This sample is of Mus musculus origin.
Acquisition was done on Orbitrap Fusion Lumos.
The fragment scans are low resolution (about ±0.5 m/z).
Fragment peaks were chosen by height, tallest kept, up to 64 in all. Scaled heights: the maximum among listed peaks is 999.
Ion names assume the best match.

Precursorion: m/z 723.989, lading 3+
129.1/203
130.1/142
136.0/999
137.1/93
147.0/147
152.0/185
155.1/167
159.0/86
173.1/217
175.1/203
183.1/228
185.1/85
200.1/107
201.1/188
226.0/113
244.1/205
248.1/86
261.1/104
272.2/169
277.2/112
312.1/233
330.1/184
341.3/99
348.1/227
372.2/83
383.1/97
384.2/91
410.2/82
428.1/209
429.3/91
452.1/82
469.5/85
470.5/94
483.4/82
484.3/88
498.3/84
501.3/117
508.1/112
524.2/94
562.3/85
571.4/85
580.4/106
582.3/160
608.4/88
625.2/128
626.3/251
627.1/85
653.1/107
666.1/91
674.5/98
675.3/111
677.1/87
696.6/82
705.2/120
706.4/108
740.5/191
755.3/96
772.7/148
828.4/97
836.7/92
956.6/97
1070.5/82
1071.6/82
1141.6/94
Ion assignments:
129.1 → y1-H2O
147.0 → y1
173.1 → a2
201.1 → b2
244.1 → y2
312.1 → b3-H2O
330.1 → b3
383.1 → b4-H2O or y3-NH3
484.3 → y4-NH3 or y8²⁺
501.3 → y4
571.4 → y11-H3PO4²⁺
956.6 → y9-H3PO4
1070.5 → y10-H3PO4
Proposed peptide: EAEAQAAMEANSEGS[Phospho]LTRPK, 60%; alternatively EAEAQAAMEANSEGSLT[Phospho]RPK, 25%; alternatively EAEAQAAMEANS[Phospho]EGSLTRPK, 10%
The peaks do not settle the modification site.
Taxon: Mus musculus
Observed mass: 2168.945 Da